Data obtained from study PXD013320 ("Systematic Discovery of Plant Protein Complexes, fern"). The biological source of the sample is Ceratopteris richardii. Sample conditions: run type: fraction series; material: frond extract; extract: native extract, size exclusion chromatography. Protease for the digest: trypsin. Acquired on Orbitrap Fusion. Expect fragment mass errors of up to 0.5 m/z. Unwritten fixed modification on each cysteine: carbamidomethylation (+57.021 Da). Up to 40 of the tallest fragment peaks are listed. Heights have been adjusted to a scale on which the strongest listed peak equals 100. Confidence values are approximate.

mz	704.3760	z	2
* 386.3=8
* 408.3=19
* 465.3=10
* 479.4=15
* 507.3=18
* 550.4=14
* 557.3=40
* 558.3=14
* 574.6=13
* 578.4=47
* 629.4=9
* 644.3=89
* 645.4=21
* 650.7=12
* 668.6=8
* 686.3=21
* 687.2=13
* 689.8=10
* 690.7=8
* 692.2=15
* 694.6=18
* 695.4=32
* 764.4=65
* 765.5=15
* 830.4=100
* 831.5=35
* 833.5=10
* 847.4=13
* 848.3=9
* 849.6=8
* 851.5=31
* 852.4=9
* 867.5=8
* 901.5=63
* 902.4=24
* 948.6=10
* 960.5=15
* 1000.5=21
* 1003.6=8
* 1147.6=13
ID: IFFVAWSPDVAR
How sure: firm, 99%
Molecular formula: C69H98N16O16
Monoisotopic mass: 1406.7347 Da
Precursor mass error: +2.0 ppm
Matched intensity: 79%
Cleavages seen: 7 of 11
Protein match: ADF-H domain-containing protein (KP509_13G093800, A0A8T2TL35)
Matched peaks:
b3	408.3
a4	479.4
b4	507.3
a5	550.4
y5	557.3
y5 isotope	558.3
y10 2+	574.6
b5	578.4
y6	644.3
y6 isotope	645.4
precursor-H2O 2+	695.4
b6	764.4
b6 isotope	765.5
y7	830.4
y7 isotope	831.5
b7-H2O	833.5
b7	851.5
b7 isotope	852.4
y8	901.5
y8 isotope	902.4
b8	948.6
y9	1000.5
y10	1147.6